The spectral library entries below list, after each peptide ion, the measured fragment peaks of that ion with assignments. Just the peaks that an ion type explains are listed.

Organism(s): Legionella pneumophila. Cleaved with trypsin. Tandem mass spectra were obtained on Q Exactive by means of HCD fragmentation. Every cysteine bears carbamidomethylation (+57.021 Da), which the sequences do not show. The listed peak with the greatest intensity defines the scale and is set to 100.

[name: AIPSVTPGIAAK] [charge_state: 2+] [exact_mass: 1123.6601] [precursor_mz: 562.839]
  ProductMz rel. int. %         ion
-----------------------------------
   129.1026          10     y_1-H2O
   147.1131          15         y_1
   157.0975          37 internal-PS-CO
   157.1339          71         a_2
   167.0818          20 internal-PS-H2O
   185.0925          62 internal-PS
   185.1289          19         b_2
   266.1503          31 internal-PSV-H2O
   270.1451          76 internal-SVT-H2O
   284.1609          24 internal-PSV
   288.1558          32 internal-SVT
   289.1872          15         y_3
   385.2086          21 internal-PSVT
   470.7778         100      y_10++
   556.3464         100         y_6
   657.3943          70         y_7
   756.4630          61         y_8
   843.4952          91         y_9
   940.5481          46        y_10
$$$$
Confidence: 99%